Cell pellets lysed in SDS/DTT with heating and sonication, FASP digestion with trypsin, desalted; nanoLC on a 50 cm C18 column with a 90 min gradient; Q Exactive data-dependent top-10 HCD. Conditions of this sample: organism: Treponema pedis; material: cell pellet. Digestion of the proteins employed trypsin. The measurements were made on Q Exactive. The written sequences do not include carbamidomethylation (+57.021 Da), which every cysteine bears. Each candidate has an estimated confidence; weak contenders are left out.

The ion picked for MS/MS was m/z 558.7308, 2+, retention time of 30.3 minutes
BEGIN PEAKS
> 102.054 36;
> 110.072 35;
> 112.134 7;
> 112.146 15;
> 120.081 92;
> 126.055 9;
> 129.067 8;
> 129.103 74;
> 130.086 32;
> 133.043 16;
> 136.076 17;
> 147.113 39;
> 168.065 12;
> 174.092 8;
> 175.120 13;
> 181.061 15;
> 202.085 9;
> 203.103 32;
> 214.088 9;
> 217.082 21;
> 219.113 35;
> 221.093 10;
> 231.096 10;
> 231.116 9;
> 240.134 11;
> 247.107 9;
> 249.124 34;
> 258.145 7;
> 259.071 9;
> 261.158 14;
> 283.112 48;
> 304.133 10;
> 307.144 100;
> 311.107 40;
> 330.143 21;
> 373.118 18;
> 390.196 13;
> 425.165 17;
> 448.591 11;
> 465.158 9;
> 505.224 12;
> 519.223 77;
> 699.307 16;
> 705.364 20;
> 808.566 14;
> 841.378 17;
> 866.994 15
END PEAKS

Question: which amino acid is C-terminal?
Lysine, written K.

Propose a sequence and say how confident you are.
M(+15.99)YGVMPDCK
Estimated probability: 95%
Other contenders: n/a

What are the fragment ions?
129.10,y1-H2O
130.09,y1-NH3
133.04,immonium C(cam)
136.08,immonium Y
147.11,y1
247.11,b2-CH4SO
283.11,a2
307.14,y2
311.11,b2
373.12,internal PDC
519.22,y4

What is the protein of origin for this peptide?
Neutrophil-activating protein A (TPE_0924, S5ZTE7, Treponema pedis), residues 60 to 68.